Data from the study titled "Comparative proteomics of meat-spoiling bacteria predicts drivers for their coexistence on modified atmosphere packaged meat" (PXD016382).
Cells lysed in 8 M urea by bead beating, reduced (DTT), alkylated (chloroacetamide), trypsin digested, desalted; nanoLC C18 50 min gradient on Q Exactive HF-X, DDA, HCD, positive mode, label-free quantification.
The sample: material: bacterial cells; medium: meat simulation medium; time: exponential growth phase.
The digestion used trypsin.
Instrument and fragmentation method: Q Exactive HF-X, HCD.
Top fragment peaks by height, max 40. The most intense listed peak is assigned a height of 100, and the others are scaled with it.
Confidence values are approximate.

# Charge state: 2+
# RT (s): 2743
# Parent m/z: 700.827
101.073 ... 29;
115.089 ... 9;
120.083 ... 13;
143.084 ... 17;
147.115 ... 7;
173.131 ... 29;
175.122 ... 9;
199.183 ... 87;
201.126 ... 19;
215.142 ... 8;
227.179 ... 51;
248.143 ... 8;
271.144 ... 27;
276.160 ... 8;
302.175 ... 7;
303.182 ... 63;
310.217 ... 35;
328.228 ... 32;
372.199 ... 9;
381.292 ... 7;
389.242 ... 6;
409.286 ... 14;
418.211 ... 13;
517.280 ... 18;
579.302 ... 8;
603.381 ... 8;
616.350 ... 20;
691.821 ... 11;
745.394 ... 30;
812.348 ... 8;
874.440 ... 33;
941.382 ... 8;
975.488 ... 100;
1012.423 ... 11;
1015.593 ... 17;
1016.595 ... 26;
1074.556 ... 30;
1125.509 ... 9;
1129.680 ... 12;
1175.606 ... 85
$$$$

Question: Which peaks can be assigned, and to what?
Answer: y1+ +R = 175.122; y2+ +Q = 303.182; y6+ = 812.348; y7+ +E = 941.382; y8+ +A = 1012.423; y9+ +L = 1125.509; b3-NH3+ = 372.199; a1+ = 101.073; a2+ = 248.143; precursor-H2O++ = 691.821; F immonium = 120.083

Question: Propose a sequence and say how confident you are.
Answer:
#1 QFLAEDFSC[Carbamidomethyl]QR [99%]
Likely interfering peptide: LITVTEEVVDQR [z=2] - b2+ = 227.179; b3+ = 328.228; y3+ = 418.211; y4+ = 517.280; y5+ = 616.350; y6+ = 745.394; y7+ = 874.440; y8+ = 975.488; y9+ = 1074.556; y10+ = 1175.606